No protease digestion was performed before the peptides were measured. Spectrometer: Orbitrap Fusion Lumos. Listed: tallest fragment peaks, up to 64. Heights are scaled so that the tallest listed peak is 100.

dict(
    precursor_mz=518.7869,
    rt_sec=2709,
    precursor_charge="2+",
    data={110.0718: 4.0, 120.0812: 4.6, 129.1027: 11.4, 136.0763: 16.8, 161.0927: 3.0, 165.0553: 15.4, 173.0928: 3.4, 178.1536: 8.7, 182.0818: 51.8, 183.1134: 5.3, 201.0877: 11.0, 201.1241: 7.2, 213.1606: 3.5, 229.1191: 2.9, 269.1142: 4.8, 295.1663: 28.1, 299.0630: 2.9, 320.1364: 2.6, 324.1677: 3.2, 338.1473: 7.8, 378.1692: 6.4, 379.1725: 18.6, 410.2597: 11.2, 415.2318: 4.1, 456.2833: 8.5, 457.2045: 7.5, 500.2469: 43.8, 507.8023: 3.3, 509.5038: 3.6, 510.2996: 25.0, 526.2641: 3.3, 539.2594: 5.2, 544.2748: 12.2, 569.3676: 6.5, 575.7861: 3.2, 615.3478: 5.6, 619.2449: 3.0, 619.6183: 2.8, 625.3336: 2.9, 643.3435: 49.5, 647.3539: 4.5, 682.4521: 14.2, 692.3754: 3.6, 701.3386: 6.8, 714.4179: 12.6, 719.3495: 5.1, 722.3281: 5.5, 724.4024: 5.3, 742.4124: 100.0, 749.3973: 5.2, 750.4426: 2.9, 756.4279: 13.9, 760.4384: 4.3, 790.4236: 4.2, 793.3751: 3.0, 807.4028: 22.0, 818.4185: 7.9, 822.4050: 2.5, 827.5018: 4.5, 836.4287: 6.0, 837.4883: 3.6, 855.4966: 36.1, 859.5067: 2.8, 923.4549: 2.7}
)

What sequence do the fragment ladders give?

The precursor's neutral mass is 1035.559 Da, given m/z 518.7869 and charge 2+.

The y ladder begins at 19.018 (water plus a proton) and is read from the C-terminus:
y1 182.0818: +163.0640 = Y
y2 295.1663: +113.0845 = L/I
y ion 750.4426: +455.2763 = unidentified residues
From the end of the y ladder to the whole peptide (MH+): 286.12 = unidentified residues

b ladder (N-terminus first), start = proton (1.007):
b ion 415.2318: +414.2245 = unidentified residues
b ion 544.2748: +129.0430 = E
b ion 643.3435: +99.0687 = V
b ion 742.4124: +99.0689 = V
b ion 855.4966: +113.0842 = L/I
Remainder from the last b ion to MH+ minus water: 163.06 = Y

b 415.2318 plus y 750.4426 differs from the neutral mass plus two protons by 128.10 = K

Sequence with mass gaps: [286.12 Da]KEVVLY. Each L may be isoleucine.

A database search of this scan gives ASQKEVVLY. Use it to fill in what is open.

The gap of 286.12 is ASQ, calculated 286.128.
Calculated mass 1035.560 Da; observed 1035.559 Da.

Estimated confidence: 99%
Explained peaks:
ion	m/z
b_7	742.41
y_1	182.08
b_6	643.34
b_8	855.50
y_2	295.17
imm. Y	136.08
a_7	714.42
b_5	544.27
KEVV internal	456.28
EV-CO internal	201.12
a_6	615.35
b_7-H2O	724.40
a_8	827.50
b_4	415.23
b_8-H2O	837.49
VL internal	213.16
b_5-H2O	526.26
b_6-H2O	625.33
EV internal	229.12
y_6	750.44